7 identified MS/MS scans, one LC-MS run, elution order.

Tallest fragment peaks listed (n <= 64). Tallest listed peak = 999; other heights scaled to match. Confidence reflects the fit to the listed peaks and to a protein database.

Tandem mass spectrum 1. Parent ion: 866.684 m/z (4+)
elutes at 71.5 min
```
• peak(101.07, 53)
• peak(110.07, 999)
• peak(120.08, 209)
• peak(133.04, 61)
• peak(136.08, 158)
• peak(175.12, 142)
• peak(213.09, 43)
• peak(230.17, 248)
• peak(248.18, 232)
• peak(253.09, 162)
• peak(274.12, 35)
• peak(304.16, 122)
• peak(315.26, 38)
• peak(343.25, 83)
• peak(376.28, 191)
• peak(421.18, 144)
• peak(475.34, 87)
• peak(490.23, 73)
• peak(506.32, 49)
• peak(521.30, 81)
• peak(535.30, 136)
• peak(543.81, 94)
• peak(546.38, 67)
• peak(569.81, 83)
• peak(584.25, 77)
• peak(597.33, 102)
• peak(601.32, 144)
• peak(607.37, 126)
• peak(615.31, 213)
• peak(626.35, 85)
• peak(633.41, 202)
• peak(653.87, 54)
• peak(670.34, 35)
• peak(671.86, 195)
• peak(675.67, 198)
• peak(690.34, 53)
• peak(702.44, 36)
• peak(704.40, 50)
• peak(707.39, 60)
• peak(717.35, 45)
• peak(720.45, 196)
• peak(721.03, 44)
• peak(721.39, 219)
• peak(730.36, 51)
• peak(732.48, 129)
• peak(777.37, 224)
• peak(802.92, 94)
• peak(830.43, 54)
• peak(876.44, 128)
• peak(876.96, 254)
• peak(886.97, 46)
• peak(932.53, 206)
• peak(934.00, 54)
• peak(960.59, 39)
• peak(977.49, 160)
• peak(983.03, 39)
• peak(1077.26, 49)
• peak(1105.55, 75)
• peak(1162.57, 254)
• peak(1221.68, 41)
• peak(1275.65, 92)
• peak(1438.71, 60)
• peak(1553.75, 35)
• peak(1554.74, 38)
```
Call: (tmt)-IYTLPDHC(cam)LVYPAHDYLGQTVSTVGEER at M+1
Assignment confidence: confident
Monoisotopic mass: 3461.7128 Da; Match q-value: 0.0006
What each peak is:
175.12: y_1
304.16: y_2
490.23: y_4
690.34: y_6
777.37: y_7
876.44: y_8
977.49: y_9
1105.55: y_10
1162.57: y_11
1275.65: y_12
1438.71: y_13
1553.75: y_14
343.25: b_1
506.32: b_2
607.37: b_3
720.45: b_4
932.53: b_6
535.30: b_7(2+)
615.31: b_8(2+)
671.86: b_9(2+)
721.39: b_10(2+)
802.92: b_11(2+)
886.97: b_13(2+)
675.67: b_15(3+)
702.44: b_4-H2O
315.26: a_1
213.09: internal-PD
253.09: internal-DH
274.12: internal-C(cam)L
421.18: internal-PAHD
584.25: internal-PAHDY
101.07: immonium Q
110.07: immonium H
133.04: immonium C(cam)
136.08: immonium Y
230.17: intact tag
1554.74: y_14+i

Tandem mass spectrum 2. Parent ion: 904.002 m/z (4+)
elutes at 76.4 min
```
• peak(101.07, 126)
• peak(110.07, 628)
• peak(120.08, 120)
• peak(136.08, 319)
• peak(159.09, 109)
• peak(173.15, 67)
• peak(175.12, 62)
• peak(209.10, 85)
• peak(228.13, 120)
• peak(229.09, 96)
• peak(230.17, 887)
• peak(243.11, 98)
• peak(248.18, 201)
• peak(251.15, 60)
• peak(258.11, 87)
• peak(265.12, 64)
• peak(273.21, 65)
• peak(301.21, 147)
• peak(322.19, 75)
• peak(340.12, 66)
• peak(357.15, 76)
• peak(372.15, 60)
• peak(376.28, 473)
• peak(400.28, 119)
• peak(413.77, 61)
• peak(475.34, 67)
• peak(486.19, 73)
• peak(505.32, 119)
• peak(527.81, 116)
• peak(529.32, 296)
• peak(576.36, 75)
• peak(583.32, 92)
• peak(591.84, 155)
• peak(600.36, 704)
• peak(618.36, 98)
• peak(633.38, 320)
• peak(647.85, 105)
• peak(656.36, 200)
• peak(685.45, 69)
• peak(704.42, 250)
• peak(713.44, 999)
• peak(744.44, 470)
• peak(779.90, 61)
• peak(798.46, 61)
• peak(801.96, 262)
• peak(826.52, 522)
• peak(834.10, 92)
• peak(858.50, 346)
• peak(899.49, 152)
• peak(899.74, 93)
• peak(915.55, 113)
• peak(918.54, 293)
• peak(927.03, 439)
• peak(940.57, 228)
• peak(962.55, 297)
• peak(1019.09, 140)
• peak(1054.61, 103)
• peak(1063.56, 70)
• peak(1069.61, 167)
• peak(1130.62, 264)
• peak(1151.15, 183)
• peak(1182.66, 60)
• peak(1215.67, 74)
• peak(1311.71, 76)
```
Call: (tmt)-AVEAILNNQEYTLAHIDK(tmt)PDTLAGAEK(tmt) at M+1
Assignment confidence: confident
Monoisotopic mass: 3610.9815 Da; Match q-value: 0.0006
What each peak is:
376.28: y_1
505.32: y_2
576.36: y_3
633.38: y_4
704.42: y_5
918.54: y_7
1130.62: y_9
744.44: y_10(2+)
801.96: y_11(2+)
858.50: y_12(2+)
927.03: y_13(2+)
618.36: y_13(3+)
962.55: y_14(2+)
1019.09: y_15(2+)
1069.61: y_16(2+)
1151.15: y_17(2+)
1215.67: y_18(2+)
301.21: b_1
400.28: b_2
529.32: b_3
600.36: b_4
713.44: b_5
826.52: b_6
940.57: b_7
1054.61: b_8
1182.66: b_9
1311.71: b_10
273.21: a_1
685.45: a_5
899.49: precursor-NH3(4+)
209.10: internal-AH
228.13: internal-LN
229.09: internal-NN
243.11: internal-NQ
251.15: internal-HI
258.11: internal-QE
265.12: internal-YT
322.19: internal-LAH
357.15: internal-NNQ
372.15: internal-NQE
486.19: internal-NNQE
101.07: immonium Q
110.07: immonium H
136.08: immonium Y
230.17: intact tag
899.74: precursor-NH3(4+)+i

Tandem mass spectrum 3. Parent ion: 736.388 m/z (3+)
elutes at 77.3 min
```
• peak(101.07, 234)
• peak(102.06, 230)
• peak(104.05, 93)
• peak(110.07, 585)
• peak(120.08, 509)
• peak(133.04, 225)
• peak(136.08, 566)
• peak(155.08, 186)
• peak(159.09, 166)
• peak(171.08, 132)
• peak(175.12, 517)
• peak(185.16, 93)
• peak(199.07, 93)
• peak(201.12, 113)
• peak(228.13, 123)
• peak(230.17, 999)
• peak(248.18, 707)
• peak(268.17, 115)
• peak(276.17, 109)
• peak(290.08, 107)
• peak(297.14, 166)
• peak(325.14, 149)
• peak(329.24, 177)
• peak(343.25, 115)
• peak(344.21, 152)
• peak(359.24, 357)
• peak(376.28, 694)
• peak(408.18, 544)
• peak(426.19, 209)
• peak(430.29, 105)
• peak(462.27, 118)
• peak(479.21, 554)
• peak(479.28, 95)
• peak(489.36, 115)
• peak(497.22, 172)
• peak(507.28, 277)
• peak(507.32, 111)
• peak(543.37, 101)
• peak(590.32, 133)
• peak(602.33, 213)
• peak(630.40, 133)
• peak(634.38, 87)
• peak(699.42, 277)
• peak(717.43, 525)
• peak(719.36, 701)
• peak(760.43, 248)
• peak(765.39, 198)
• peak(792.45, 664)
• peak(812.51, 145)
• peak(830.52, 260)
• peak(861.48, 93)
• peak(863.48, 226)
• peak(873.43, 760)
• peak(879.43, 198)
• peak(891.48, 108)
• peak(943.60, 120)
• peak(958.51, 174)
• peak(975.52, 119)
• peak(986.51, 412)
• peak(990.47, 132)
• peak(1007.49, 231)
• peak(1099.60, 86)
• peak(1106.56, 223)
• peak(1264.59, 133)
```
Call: (tmt)-NYPDPGLIVQNYGADALR at M+2
Assignment confidence: confident
Monoisotopic mass: 2204.1429 Da; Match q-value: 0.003
What each peak is:
175.12: y_1
359.24: y_3
602.33: y_6
765.39: y_7
879.43: y_8
1007.49: y_9
1106.56: y_10
344.21: b_1
507.28: b_2
719.36: b_4
873.43: b_6
986.51: b_7
1099.60: b_8
990.47: y_9-NH3
479.28: a_2
958.51: a_7
268.17: internal-PGL
101.07: immonium Q
136.08: immonium Y
230.17: intact tag

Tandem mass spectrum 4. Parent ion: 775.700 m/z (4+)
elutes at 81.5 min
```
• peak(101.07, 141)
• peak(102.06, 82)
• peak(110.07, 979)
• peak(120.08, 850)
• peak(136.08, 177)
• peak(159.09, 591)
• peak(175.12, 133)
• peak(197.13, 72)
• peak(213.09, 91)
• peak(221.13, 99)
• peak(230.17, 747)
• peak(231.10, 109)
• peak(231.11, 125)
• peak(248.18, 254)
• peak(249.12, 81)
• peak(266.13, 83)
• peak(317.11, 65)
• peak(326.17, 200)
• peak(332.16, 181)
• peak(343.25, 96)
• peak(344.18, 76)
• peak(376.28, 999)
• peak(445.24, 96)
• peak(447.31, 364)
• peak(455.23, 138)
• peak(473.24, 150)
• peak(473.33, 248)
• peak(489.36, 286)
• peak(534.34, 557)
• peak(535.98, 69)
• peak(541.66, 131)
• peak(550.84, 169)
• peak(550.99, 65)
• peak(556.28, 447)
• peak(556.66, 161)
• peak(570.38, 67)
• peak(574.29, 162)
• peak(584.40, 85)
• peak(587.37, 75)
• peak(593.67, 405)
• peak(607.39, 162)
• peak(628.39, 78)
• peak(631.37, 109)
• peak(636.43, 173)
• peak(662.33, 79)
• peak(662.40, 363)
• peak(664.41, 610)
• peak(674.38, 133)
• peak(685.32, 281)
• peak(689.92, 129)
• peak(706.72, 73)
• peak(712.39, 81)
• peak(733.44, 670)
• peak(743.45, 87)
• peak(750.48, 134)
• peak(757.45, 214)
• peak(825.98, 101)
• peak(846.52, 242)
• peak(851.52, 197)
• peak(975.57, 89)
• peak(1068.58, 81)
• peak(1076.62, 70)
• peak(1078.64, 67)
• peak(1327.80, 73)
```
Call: (tmt)-K(tmt)INQSALNWHQLENLTNFIK(tmt) at M+1
Assignment confidence: fairly confident
Monoisotopic mass: 3097.7645 Da; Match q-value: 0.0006
What each peak is:
376.28: y_1
489.36: y_2
636.43: y_3
750.48: y_4
851.52: y_5
1078.64: y_7
550.84: b_6(2+)
607.39: b_7(2+)
1327.80: b_8
664.41: b_8(2+)
757.45: b_9(2+)
825.98: b_10(2+)
550.99: b_10(3+)
593.67: b_11(3+)
631.37: b_12(3+)
674.38: b_13(3+)
712.39: b_14(3+)
733.44: y_4-NH3
266.13: internal-HQ
101.07: immonium Q
102.06: immonium E
110.07: immonium H
120.08: immonium F
159.09: immonium W
230.17: intact tag

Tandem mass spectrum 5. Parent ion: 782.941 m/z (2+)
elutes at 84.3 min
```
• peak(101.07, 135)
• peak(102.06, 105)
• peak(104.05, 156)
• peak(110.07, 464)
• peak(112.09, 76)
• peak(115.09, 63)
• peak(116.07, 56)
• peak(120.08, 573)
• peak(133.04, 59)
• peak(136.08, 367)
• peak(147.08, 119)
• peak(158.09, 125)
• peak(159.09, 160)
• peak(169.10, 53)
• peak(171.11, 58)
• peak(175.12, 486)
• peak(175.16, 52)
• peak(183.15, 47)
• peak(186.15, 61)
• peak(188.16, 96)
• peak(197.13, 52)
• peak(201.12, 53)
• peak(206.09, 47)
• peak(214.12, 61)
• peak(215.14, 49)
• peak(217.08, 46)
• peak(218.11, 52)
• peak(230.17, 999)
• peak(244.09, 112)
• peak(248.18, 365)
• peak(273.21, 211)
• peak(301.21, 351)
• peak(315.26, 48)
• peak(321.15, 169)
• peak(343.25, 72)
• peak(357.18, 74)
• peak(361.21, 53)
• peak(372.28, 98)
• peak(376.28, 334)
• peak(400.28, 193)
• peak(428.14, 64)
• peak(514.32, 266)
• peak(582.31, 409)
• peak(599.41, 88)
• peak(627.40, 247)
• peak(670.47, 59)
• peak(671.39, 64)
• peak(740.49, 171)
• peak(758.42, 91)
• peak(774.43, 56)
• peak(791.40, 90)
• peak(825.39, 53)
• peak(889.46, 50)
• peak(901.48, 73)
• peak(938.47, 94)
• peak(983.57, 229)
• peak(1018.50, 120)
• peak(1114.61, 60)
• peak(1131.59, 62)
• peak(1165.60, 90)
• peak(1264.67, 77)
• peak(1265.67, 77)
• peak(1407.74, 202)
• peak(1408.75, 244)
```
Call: (tmt)-AVNILQDMLYR
Assignment confidence: confident
Monoisotopic mass: 1563.8646 Da; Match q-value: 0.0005
What each peak is:
175.12: y_1
582.31: y_4
825.39: y_6
938.47: y_7
1165.60: y_9
1264.67: y_10
301.21: b_1
400.28: b_2
514.32: b_3
627.40: b_4
740.49: b_5
983.57: b_7
1114.61: b_8
158.09: y_1-NH3
321.15: y_2-NH3
273.21: a_1
372.28: a_2
599.41: a_4
774.43: precursor-NH3(2+)
357.18: internal-LQD
101.07: immonium Q
104.05: immonium M
112.09: immonium R-NH3
136.08: immonium Y
230.17: intact tag
1265.67: y_10+i

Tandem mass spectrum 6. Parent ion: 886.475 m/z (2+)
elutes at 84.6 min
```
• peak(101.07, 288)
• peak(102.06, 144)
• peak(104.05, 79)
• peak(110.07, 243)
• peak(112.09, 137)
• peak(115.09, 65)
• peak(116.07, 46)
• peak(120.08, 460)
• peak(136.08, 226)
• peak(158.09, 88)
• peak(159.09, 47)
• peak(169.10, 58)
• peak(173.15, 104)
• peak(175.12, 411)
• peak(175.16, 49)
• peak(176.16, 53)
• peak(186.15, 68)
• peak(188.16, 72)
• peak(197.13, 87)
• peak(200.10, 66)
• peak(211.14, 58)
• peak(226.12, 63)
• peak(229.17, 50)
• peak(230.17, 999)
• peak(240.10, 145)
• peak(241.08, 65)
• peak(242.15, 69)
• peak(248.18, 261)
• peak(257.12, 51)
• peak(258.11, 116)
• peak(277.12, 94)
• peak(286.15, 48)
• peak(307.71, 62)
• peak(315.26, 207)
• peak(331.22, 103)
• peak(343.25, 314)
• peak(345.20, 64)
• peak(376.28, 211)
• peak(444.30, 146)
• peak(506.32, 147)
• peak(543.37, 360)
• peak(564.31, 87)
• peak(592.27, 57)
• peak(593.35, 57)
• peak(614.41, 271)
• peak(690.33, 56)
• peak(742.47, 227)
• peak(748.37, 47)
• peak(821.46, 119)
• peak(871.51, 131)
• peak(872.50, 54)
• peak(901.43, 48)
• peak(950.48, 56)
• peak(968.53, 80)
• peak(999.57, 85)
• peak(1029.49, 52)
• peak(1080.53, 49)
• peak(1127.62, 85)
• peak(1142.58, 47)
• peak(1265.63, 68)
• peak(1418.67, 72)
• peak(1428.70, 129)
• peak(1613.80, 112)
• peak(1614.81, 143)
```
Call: (tmt)-LYSVEFLGNMVGGR at M+1
Assignment confidence: confident
Monoisotopic mass: 1769.9337 Da; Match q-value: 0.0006
What each peak is:
175.12: y_1
690.33: y_7
950.48: y_9
1265.63: y_12
1428.70: y_13
343.25: b_1
506.32: b_2
593.35: b_3
821.46: b_5
968.53: b_6
158.09: y_1-NH3
315.26: a_1
102.06: immonium E
104.05: immonium M
112.09: immonium R-NH3
120.08: immonium F
136.08: immonium Y
230.17: intact tag

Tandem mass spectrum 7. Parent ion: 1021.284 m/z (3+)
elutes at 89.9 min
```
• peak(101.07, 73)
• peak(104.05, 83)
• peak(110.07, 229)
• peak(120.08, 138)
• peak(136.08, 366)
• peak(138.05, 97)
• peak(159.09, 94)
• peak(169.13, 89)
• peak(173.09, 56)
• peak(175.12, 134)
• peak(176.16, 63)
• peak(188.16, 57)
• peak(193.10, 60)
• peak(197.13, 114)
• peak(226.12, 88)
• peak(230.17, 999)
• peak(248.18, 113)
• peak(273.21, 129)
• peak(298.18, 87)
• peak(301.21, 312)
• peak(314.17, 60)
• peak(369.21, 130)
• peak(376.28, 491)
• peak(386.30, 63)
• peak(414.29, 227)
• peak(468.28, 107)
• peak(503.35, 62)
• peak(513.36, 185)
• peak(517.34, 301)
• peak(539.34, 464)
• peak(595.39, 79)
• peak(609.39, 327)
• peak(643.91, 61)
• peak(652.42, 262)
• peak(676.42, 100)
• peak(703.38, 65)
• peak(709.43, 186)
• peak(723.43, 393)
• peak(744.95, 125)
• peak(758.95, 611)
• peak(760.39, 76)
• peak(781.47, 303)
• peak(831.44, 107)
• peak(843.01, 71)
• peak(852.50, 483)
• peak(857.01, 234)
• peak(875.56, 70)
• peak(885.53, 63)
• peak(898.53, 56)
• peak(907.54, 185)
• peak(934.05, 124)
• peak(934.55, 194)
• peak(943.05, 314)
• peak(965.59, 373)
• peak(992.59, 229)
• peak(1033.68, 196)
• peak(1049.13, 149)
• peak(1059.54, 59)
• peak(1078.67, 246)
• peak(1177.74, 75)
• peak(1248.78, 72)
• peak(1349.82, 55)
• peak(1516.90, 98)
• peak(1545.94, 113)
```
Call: (tmt)-AIVYK(tmt)PSPMAPVTAVILAEIYK(tmt)
Assignment confidence: confident
Monoisotopic mass: 3060.8270 Da; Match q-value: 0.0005
What each peak is:
376.28: y_1
539.34: y_2
652.42: y_3
781.47: y_4
852.50: y_5
965.59: y_6
1078.67: y_7
1177.74: y_8
1248.78: y_9
1349.82: y_10
1545.94: y_12
301.21: b_1
414.29: b_2
513.36: b_3
676.42: b_4
1033.68: b_5
517.34: b_5(2+)
609.39: b_7(2+)
723.43: b_9(2+)
1516.90: b_10
758.95: b_10(2+)
857.01: b_12(2+)
907.54: b_13(2+)
943.05: b_14(2+)
992.59: b_15(2+)
1049.13: b_16(2+)
898.53: b_13-H2O(2+)
934.05: b_14-H2O(2+)
273.21: a_1
386.30: a_2
169.13: internal-PV-CO
173.09: internal-TA
197.13: internal-PV
298.18: internal-PVT
314.17: internal-LAE
369.21: internal-APVT
468.28: internal-PVTAV
104.05: immonium M
136.08: immonium Y
230.17: intact tag
934.55: b_14-H2O(2+)+i

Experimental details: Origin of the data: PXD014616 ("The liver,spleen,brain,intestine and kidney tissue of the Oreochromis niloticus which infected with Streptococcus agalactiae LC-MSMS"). The sample under study is from Oreochromis niloticus niloticus. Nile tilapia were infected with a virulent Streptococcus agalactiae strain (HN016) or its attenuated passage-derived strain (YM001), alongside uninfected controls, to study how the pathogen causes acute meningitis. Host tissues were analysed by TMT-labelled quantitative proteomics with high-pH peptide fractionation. The sample: fraction: 10. Digested with trypsin. The instrument in this experiment was Q Exactive; ions were fragmented by HCD.